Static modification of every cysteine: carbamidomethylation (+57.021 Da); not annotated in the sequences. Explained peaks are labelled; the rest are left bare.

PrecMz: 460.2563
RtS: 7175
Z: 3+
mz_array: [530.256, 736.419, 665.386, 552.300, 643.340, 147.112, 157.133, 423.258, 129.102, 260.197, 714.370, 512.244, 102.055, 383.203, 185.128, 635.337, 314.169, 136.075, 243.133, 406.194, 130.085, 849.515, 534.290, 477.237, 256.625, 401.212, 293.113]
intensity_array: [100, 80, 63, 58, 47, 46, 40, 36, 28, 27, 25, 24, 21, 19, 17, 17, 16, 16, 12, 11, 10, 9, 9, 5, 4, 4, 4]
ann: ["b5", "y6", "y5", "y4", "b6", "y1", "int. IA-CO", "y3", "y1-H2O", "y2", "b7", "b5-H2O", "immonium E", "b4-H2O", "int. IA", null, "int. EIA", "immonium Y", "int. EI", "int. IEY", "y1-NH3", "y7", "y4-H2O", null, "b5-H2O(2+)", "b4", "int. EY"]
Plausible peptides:
  KGNTEIAIEYLK (prob. 0.99)
Calculated mass: 1377.7504 Da; Precursor error: -2.4 ppm; Precursor neutral mass: 1377.747 Da; Order not fixed by the main ion series: K1-T4

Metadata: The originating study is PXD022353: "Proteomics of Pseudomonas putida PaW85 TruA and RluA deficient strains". The material is from Pseudomonas putida KT2440. The peptides result from digestion with trypsin. Acquisition instrument: LTQ Orbitrap XL.